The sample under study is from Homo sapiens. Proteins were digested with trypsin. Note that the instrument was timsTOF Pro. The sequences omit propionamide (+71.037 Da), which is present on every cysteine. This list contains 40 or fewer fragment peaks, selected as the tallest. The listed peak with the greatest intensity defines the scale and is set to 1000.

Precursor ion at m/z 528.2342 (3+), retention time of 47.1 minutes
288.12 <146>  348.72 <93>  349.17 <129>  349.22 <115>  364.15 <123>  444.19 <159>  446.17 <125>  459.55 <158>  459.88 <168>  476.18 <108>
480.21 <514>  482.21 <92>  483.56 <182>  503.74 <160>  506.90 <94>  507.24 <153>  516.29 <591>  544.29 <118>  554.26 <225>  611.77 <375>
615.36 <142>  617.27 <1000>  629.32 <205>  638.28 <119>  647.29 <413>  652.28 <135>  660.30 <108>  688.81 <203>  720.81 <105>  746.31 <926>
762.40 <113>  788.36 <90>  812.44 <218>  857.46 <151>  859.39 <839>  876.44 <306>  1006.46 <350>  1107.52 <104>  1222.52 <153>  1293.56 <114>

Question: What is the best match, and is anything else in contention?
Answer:
  AAM(+15.99)ADTFLEHMCR - 99%

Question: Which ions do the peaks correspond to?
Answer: {"288.12": "int(ADT)", "349.17": "y2", "364.15": "int(DTF)", "476.18": "b5", "480.21": "y3", "503.74": "y7^2", "506.90": "precursor-CH4SO^3", "507.24": "precursor-CH4SO^3 isotope", "554.26": "y8^2", "611.77": "y9^2", "617.27": "y4", "638.28": "y10-H2O^2", "647.29": "y10^2", "660.30": "b7-CH4SO", "688.81": "y11-CH4SO^2", "720.81": "y11^2", "746.31": "y5", "859.39": "y6", "1006.46": "y7", "1107.52": "y8", "1222.52": "y9", "1293.56": "y10"}

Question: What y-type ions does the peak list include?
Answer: y2, y3, y4, y5, y6, y7, y8, y9, y10 and y11.

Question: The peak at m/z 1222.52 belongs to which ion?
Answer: Peak m/z 1222.52 -> y9: the last 9 residues (DTFLEHMCR), charge 1+.

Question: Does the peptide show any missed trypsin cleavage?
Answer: No.

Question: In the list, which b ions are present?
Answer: b5.